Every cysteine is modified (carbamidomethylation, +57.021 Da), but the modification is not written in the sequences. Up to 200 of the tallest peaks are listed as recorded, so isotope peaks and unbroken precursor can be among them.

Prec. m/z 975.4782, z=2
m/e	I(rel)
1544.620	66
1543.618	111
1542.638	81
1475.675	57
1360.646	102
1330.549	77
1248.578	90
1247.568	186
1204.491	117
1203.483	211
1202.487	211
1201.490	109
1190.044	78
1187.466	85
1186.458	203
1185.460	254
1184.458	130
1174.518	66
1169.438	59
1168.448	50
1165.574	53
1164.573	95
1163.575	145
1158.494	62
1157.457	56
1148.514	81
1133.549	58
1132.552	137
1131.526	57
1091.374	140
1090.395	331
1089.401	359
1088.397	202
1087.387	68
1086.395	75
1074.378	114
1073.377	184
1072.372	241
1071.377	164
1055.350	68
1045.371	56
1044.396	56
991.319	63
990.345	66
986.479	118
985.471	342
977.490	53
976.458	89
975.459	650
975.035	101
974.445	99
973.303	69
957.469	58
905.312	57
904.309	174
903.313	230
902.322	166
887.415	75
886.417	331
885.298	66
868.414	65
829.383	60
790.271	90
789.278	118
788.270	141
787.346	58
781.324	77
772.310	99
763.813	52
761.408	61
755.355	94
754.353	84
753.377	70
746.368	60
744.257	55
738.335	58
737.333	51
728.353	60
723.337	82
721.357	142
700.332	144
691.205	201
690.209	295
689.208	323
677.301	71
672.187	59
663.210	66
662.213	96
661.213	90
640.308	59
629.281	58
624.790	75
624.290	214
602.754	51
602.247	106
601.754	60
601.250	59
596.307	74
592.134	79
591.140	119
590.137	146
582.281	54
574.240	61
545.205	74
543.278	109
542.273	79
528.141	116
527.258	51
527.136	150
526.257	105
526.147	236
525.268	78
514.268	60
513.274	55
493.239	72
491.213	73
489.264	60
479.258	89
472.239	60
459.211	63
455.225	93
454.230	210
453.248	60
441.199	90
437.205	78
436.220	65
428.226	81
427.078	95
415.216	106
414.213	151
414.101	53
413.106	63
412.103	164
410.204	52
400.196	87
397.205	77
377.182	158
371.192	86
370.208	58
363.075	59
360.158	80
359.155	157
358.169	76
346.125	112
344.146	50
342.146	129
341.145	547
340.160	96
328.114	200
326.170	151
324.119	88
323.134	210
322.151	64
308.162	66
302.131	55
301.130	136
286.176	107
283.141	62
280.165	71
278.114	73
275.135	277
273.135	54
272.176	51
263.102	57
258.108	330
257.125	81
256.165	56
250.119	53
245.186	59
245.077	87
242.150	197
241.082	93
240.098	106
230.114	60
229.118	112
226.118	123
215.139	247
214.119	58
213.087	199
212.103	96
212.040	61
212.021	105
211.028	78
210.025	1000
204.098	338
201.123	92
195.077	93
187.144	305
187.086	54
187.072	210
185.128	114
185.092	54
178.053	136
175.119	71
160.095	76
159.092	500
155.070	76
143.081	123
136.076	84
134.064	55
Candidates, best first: {"VGGDGKDAWVFDIDETLL": "60%"}
What each peak is:
  245.19 y2
  214.12 b3
  514.27 b6
  629.28 b7
  700.33 b8
  886.42 b9
  985.47 b10
  493.24 b10²⁺
  1132.55 b11
  1247.57 b12
  624.29 b12²⁺
  1360.65 b13
  1475.68 b14
  738.34 b14²⁺
  159.09 imm(W)
  160.10 imm(W) 13C
  624.79 b12²⁺ 13C
  887.42 b9 13C
  986.48 b10 13C
  1133.55 b11 13C
  1248.58 b12 13C

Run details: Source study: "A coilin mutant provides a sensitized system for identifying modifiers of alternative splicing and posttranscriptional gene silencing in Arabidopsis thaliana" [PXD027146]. Taxonomy: Arabidopsis thaliana. Experimental condition: strain: Col-0; material: seedlings; time: 2 weeks old. Digestion: trypsin. Spectra were recorded on Q Exactive using HCD fragmentation.